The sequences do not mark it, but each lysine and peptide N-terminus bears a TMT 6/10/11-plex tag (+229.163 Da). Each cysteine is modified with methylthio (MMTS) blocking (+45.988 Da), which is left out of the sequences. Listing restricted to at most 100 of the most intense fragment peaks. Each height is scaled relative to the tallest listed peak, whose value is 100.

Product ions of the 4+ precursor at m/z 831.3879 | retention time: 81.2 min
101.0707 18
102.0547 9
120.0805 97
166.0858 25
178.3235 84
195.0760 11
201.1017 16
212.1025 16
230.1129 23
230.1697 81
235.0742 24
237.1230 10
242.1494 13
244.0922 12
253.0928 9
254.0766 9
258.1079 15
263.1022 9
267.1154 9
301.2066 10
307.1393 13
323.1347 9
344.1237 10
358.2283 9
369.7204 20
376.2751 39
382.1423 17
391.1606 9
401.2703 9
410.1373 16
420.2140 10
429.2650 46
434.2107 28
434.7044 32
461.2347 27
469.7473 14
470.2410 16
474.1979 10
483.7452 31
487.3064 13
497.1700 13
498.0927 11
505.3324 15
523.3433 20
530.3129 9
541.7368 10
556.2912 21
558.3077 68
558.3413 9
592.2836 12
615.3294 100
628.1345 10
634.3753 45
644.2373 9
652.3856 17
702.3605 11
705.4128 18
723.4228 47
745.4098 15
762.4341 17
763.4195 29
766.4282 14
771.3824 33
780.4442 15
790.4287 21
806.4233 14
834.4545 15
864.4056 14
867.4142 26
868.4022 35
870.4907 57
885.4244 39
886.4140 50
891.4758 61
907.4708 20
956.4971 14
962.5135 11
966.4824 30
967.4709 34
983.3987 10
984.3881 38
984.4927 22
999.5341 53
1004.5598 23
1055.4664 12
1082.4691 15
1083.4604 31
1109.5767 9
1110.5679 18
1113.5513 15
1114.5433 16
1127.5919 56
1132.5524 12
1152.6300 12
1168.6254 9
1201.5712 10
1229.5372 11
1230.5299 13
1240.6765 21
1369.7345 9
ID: AGAEGSS(ph)NVFSM(ox)FDQTQIQEFKEAF (0.80); AGAEGS(ph)SNVFSM(ox)FDQTQIQEFKEAF (0.15)
The peaks do not settle the modification site.
Source protein: Myosin regulatory light chain 11 (Myl11, P97457)
Position in protein: 10-34
Protein's organism: Mus musculus
Matched peaks (top candidate): b5 at 615.3294 | immonium F at 120.0805 | tag ion at 230.1697 | b4 at 558.3077 | y5 at 870.4907 | y7 at 1127.5919 | y6 at 999.5341 | y4 at 723.4228 | b3 at 429.2650 | EFK internal at 634.3753 | b8-H3PO4 at 885.4244 | b7-H3PO4 at 771.3824 | EFKE internal at 763.4195 | y1 at 166.0858 | b9-H3PO4 at 984.4927 | y8 at 1240.6765 | y4-H2O at 705.4128 | immonium Q at 101.0707 | y7-NH3 at 1110.5679 | FSM(ox) internal at 382.1423 | QEFK internal at 762.4341 | M(ox)FD internal at 410.1373 | GAE internal at 258.1079 | b9 at 1082.4691 | SM(ox)FD internal at 497.1700 | b10 isotope at 1230.5299 | b6 at 702.3605 | b10 at 1229.5372 | b1 at 301.2066 | b8 at 983.3987 | y2 at 237.1230 | a3 at 401.2703 | FDQ internal at 391.1606 | b2 at 358.2283 | immonium E at 102.0547 | a4 at 530.3129 | y7-H2O at 1109.5767 | KEA internal at 558.3413

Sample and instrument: The sample originates from Mus musculus. Sample conditions: strain: C57BL/6J; material: quadriceps muscle; extract: TiO2 phosphopeptide enrichment (acetyl-lysine flow-through); sex: female; mixed groups: young, aged, aged + Corylin, pooled reference. The digesting enzyme was trypsin. Spectrometer: Orbitrap Fusion Lumos.